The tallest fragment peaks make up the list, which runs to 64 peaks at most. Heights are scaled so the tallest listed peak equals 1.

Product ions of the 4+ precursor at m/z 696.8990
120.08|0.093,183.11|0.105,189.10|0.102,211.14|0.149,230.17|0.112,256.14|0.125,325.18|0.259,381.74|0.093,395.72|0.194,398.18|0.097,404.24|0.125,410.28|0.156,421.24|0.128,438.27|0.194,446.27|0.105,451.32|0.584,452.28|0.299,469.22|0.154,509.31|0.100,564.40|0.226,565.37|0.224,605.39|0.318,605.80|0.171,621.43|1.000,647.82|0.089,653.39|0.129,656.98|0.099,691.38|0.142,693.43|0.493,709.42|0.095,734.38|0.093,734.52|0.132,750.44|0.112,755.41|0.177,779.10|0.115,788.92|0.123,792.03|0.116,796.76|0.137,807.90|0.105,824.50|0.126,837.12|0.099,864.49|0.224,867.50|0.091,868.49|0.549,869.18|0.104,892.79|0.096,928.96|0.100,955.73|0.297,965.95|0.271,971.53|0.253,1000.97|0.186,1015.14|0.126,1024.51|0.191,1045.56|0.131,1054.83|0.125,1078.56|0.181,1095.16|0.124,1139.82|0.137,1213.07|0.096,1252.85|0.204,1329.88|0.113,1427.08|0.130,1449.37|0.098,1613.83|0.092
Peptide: [+304.2071]-FLQGGGC[+57.0215]GQFSAVPLNLIGLK[+304.2071]
Posterior probability: 0.99
Alternative assignments: nothing close
Elemental formula: C115[13C]14H208N28[15N]4O33S | Mass error: +0.6 ppm | Backbone bonds with an ion: 11 of 20 | Protein: Phosphoserine aminotransferase (PSAT1, Q9Y617) | Protein positions: 74-94 | Neutral mass: 2783.567 Da | Residues whose order the peaks leave open: G8-V13, P14-L17
Peak assignments: 120.08 immonium F, 325.18 int(PLN), 438.27 int(PLNL), 451.32 y1, 452.28 b1, 564.40 y2, 565.37 b2, 621.43 y3, 693.43 b3, 734.52 y4, 750.44 b4, 864.49 b6, 1024.51 b7, 1613.83 b13

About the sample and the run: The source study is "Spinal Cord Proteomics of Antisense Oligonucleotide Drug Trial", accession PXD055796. Sample: Homo sapiens. Conditions of this sample: run type: fraction series; material: spinal cord tissue; extract: high-pH reversed-phase peptide fraction; fraction: 56. The digesting enzyme was trypsin. Setup: Orbitrap Astral, HCD.